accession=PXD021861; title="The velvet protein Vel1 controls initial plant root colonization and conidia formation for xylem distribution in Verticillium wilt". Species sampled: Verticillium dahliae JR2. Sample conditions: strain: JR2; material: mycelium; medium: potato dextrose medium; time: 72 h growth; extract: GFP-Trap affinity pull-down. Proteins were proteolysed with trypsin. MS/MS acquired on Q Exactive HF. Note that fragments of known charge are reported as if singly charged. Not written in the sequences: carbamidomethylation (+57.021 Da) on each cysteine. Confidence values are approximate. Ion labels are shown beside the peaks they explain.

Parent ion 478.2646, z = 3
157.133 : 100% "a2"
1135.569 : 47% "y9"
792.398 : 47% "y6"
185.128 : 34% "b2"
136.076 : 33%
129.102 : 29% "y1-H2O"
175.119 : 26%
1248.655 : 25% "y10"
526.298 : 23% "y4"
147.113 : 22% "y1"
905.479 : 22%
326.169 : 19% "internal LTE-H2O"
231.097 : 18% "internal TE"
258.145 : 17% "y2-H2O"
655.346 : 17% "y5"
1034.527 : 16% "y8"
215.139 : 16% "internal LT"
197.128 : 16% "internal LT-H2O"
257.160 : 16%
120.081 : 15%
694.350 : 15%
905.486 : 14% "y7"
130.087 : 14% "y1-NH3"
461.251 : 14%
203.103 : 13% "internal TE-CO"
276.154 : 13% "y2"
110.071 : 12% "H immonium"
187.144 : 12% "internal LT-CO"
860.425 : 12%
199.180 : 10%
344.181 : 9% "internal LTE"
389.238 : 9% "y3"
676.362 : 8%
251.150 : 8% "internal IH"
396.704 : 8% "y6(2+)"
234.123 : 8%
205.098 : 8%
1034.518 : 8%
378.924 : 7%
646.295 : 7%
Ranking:
- ALLTEIHEHLEK - very strong
Chemical formula: C64H105N17O20 | Cleavages seen: 10 of 11 | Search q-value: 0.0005 | Order not shown by the fragments: A1-L2